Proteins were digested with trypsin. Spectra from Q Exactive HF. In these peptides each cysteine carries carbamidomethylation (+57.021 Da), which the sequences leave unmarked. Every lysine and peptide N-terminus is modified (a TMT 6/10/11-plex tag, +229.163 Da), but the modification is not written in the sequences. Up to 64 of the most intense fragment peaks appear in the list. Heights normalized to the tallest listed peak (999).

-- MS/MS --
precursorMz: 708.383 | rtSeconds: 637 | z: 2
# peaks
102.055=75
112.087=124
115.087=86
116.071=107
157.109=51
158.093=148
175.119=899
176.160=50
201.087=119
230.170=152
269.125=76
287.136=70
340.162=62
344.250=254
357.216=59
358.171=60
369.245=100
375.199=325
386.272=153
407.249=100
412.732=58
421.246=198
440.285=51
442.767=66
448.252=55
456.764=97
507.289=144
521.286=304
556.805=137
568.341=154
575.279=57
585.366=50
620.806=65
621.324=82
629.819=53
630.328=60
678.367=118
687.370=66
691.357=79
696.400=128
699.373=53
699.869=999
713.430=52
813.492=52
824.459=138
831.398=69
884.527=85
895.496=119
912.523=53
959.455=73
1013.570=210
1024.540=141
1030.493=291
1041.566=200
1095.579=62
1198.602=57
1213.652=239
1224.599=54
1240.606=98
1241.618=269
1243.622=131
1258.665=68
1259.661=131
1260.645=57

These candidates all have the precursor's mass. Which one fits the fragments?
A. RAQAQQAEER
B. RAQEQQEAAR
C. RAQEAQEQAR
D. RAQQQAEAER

Option D. In terms of matched b and y ions, the counts are 10 for A, 7 for B, 7 for C and 16 for D.

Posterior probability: 0.99
Fragment assignments: 102.06 -> imm. E, 112.09 -> imm. R-17, 157.11 -> y1-18, 158.09 -> y1-17, 175.12 -> y1, 201.09 -> int(AE), 230.17 -> whole tag, 287.14 -> y2-17, 358.17 -> y3-17, 375.20 -> y3, 386.27 -> b1, 412.73 -> b5-17^2, 421.25 -> b5^2, 440.29 -> b2-17, 448.25 -> b6-17^2, 456.76 -> b6^2, 521.29 -> b7^2, 556.81 -> b8^2, 568.34 -> b3-17, 575.28 -> y5, 585.37 -> b3, 621.32 -> b9^2, 696.40 -> b4-17, 699.37 -> precursor-18^2, 699.87 -> precursor-17^2, 713.43 -> b4, 824.46 -> b5-17, 831.40 -> y7, 884.53 -> a6, 895.50 -> b6-17, 912.52 -> b6, 959.46 -> y8, 1013.57 -> a7, 1024.54 -> b7-17, 1030.49 -> y9, 1041.57 -> b7, 1095.58 -> b8-17